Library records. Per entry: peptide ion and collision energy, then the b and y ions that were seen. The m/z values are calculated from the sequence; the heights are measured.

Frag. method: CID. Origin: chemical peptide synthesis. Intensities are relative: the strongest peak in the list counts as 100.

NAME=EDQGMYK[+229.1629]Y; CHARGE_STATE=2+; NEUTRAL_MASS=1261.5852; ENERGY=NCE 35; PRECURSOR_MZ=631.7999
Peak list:
182.081(1%) "y1", 245.077(2%) "b2"
373.135(4%) "b3", 430.157(3%) "b4"
509.765(27%) "y6^2", 539.339(69%) "y2"
541.263(77%) "b7^2", 561.197(23%) "b5"
567.279(2%) "y7^2", 702.402(100%) "y3"
724.261(15%) "b6", 833.443(11%) "y4"
890.464(23%) "y5", 1018.523(1%) "y6"

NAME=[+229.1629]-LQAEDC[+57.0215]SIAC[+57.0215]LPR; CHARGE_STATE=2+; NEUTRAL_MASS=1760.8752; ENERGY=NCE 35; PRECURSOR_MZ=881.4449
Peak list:
272.172(4%) "y2", 343.254(21%) "b1"
385.256(4%) "y3", 471.313(29%) "b2"
542.350(13%) "b3", 545.286(7%) "y4"
546.252(2%) "y9^2", 616.324(15%) "y5"
671.393(24%) "b4", 729.408(6%) "y6"
786.419(94%) "b5", 816.440(8%) "y7"
946.450(7%) "b6", 976.470(100%) "y8"
1033.482(14%) "b7", 1091.497(27%) "y9"
1146.566(11%) "b8", 1217.603(14%) "b9"
1220.540(18%) "y10", 1291.577(29%) "y11"
1377.634(12%) "b10", 1419.635(23%) "y12"
1490.718(12%) "b11", 1587.771(4%) "b12"

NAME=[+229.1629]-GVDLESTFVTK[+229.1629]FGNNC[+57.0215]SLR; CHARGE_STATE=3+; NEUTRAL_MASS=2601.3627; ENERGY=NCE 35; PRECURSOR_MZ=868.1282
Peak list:
287.192(6%) "b1", 288.203(1%) "y2"
375.235(1%) "y3", 386.260(9%) "b2"
501.287(65%) "b3", 535.266(6%) "y4"
614.371(17%) "b4", 649.309(6%) "y5"
662.853(12%) "y9^2", 713.377(20%) "y10^2"
743.414(25%) "b5", 763.352(20%) "y6"
818.472(46%) "b11^2", 820.373(26%) "y7"
830.446(12%) "b6", 836.446(42%) "y12^2"
886.969(3%) "y13^2", 892.006(16%) "b12^2"
920.516(9%) "b13^2", 930.485(36%) "y14^2"
931.493(19%) "b7", 967.441(35%) "y8"
977.538(16%) "b14^2", 995.007(10%) "y15^2"
1034.559(14%) "b15^2", 1051.549(100%) "y16^2"
1078.562(10%) "b8", 1109.062(9%) "y17^2"
1114.575(9%) "b16^2", 1158.596(13%) "y18^2"
1177.630(14%) "b9", 1214.633(42%) "b18^2"
1278.678(4%) "b10", 1324.699(7%) "y9"
1425.747(9%) "y10", 1524.815(3%) "y11"

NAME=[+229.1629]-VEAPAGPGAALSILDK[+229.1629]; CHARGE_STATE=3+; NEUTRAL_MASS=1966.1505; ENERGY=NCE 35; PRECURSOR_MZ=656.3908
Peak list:
376.276(33%) "y1", 458.281(3%) "b2"
491.303(100%) "y2", 529.318(11%) "b3"
530.334(3%) "y8^2", 604.387(98%) "y3"
607.371(2%) "y10^2", 626.371(36%) "b4"
635.882(2%) "y11^2", 697.408(8%) "b5"
717.471(13%) "y4", 754.430(10%) "b6"
755.446(2%) "y14^2", 804.503(21%) "y5"
917.587(3%) "y6", 979.541(3%) "b9"
1050.578(5%) "b10", 1163.662(3%) "b11"

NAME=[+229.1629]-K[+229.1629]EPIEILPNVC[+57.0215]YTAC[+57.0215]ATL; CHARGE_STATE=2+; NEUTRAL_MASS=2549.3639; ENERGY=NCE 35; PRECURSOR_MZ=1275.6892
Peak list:
464.217(1%) "y4", 587.428(15%) "b1"
636.302(2%) "y6", 716.471(31%) "b2"
746.961(10%) "b9^2", 796.495(13%) "b10^2"
799.365(2%) "y7", 813.523(3%) "b3"
876.510(12%) "b11^2", 926.608(20%) "b4"
958.042(9%) "b12^2", 959.396(4%) "y8"
1008.566(13%) "b13^2", 1044.084(15%) "b14^2"
1055.650(56%) "b5", 1058.464(2%) "y9"
1124.099(18%) "b15^2", 1159.618(15%) "b16^2"
1168.734(86%) "b6", 1210.142(44%) "b17^2"
1281.818(100%) "b7", 1378.871(2%) "b8"
1382.644(10%) "y12", 1492.914(12%) "b9"
1495.728(1%) "y13", 1591.982(30%) "b10"
1624.771(1%) "y14", 1752.013(4%) "b11"
1834.908(3%) "y16", 1915.076(6%) "b12"

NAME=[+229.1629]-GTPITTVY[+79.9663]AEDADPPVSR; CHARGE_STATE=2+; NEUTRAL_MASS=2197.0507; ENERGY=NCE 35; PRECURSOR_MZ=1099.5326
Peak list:
388.239(2%) "b2", 458.272(1%) "y4"
555.325(100%) "y5", 598.376(3%) "b4"
699.424(2%) "b5", 741.389(3%) "y7"
800.472(1%) "b6", 856.416(1%) "y8"
899.540(3%) "b7", 1056.496(1%) "y10"
1142.570(1%) "b8", 1299.525(1%) "y11"
1342.649(2%) "b10", 1457.676(8%) "b11"
1499.641(1%) "y13", 1528.713(2%) "b12"
1600.689(3%) "y14", 1643.740(70%) "b13"
1810.826(2%) "y16"

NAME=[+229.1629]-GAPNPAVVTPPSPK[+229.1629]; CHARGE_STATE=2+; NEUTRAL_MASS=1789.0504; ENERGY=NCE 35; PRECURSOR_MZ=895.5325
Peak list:
287.192(3%) "b1", 358.229(9%) "b2"
376.276(7%) "y1", 455.282(1%) "b3"
473.328(26%) "y2", 560.361(11%) "y3"
569.324(17%) "b4", 657.413(11%) "y4"
666.377(2%) "b5", 716.922(3%) "y12^2"
737.414(15%) "b6", 754.466(100%) "y5"
836.483(33%) "b7", 855.514(37%) "y6"
935.551(38%) "b8", 954.582(17%) "y7"
1036.599(65%) "b9", 1053.651(7%) "y8"
1124.688(2%) "y9", 1221.740(12%) "y10"
1317.736(10%) "b12", 1414.789(1%) "b13"
1432.836(9%) "y12"

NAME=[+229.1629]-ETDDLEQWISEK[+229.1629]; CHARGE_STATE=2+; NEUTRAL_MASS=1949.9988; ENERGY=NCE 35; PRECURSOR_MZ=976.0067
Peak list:
359.213(10%) "b1", 376.276(26%) "y1"
460.260(5%) "b2", 505.318(10%) "y2"
574.811(7%) "y7^2", 575.287(63%) "b3"
592.350(58%) "y3", 690.314(100%) "b4"
705.434(31%) "y4", 803.398(17%) "b5"
891.514(36%) "y5", 932.441(42%) "b6"
1019.572(32%) "y6", 1060.500(42%) "b7"
1148.615(21%) "y7", 1246.579(35%) "b8"
1261.699(92%) "y8", 1359.663(49%) "b9"
1376.726(70%) "y9", 1446.695(9%) "b10"
1491.753(7%) "y10", 1575.738(20%) "b11"
1592.801(18%) "y11"

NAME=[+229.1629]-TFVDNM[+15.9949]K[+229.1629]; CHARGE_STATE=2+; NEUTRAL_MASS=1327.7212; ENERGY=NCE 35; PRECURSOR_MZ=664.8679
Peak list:
331.218(10%) "b1", 478.286(10%) "b2"
577.355(20%) "b3", 637.354(50%) "y3"
692.382(100%) "b4", 752.381(10%) "y4"

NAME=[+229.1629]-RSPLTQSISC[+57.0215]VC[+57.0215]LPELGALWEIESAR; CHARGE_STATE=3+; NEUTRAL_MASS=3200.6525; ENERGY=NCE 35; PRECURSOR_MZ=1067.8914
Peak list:
333.188(2%) "y3", 456.777(1%) "b6^2"
462.231(2%) "y4", 473.303(2%) "b2"
500.293(4%) "b7^2", 556.835(4%) "b8^2"
570.356(1%) "b3", 575.315(6%) "y5"
600.351(3%) "b9^2", 680.366(13%) "b10^2"
683.440(3%) "b4", 704.357(8%) "y6"
729.900(17%) "b11^2", 735.883(15%) "y13^2"
784.488(2%) "b5", 792.425(2%) "y14^2"
809.916(73%) "b12^2", 866.458(80%) "b13^2"
872.440(2%) "y15^2", 890.437(20%) "y7"
912.546(4%) "b6", 914.984(4%) "b14^2"
921.975(1%) "y16^2", 979.505(34%) "b15^2"
999.578(2%) "b7", 1001.990(1%) "y17^2"
1003.521(16%) "y8", 1036.047(28%) "b16^2"
1045.506(12%) "y18^2", 1074.558(8%) "y9"
1100.077(24%) "b18^2", 1112.662(7%) "b8"
1131.579(38%) "y10", 1145.564(1%) "y20^2"
1156.619(15%) "b19^2", 1199.695(4%) "b9"
1209.593(1%) "y21^2", 1244.663(16%) "y11"
1249.658(9%) "b20^2", 1260.117(2%) "y22^2"
1314.180(19%) "b21^2", 1359.725(2%) "b10"
1365.186(3%) "y24^2", 1370.722(7%) "b22^2"
1373.706(7%) "y12", 1435.243(14%) "b23^2"
1458.794(7%) "b11", 1470.759(100%) "y13"
1478.759(3%) "b24^2", 1514.278(6%) "b25^2"
1583.843(9%) "y14", 1618.824(2%) "b12"
1731.908(15%) "b13", 1743.873(12%) "y15"
1842.942(1%) "y16"

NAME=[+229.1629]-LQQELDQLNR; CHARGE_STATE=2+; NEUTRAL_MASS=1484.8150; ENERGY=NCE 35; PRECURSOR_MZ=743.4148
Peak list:
343.254(18%) "b1", 402.246(3%) "y3"
444.233(1%) "y7^2", 471.313(14%) "b2"
530.305(93%) "y4", 599.371(8%) "b3"
645.331(5%) "y5", 728.414(25%) "b4"
758.416(11%) "y6", 841.498(11%) "b5"
887.458(5%) "y7", 956.525(100%) "b6"
1015.517(14%) "y8", 1084.584(10%) "b7"
1143.575(12%) "y9", 1197.668(7%) "b8"
1311.711(11%) "b9"

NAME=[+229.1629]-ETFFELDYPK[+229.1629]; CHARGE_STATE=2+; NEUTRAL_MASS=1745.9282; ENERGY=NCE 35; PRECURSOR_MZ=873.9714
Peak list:
359.213(6%) "b1", 376.276(34%) "y1"
460.260(5%) "b2", 473.328(32%) "y2"
607.329(9%) "b3", 636.392(62%) "y3"
751.419(10%) "y4", 754.397(12%) "b4"
864.503(20%) "y5", 883.440(16%) "b5"
993.545(8%) "y6", 996.524(11%) "b6"
1111.551(100%) "b7", 1140.614(7%) "y7"
1274.614(19%) "b8", 1287.682(4%) "y8"
1371.667(3%) "b9", 1388.730(7%) "y9"

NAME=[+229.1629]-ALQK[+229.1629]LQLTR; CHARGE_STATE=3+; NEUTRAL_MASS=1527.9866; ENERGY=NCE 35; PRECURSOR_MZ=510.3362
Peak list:
175.119(23%) "y1", 259.158(8%) "y4^2"
276.167(4%) "y2", 301.207(14%) "b1"
389.251(9%) "y3", 414.291(9%) "b2"
450.308(93%) "b4^2", 494.329(7%) "y6^2"
517.309(5%) "y4", 542.350(6%) "b3"
558.359(24%) "y7^2", 570.879(100%) "b6^2"
614.901(30%) "y8^2", 627.421(66%) "b7^2"
630.393(8%) "y5", 677.945(80%) "b8^2"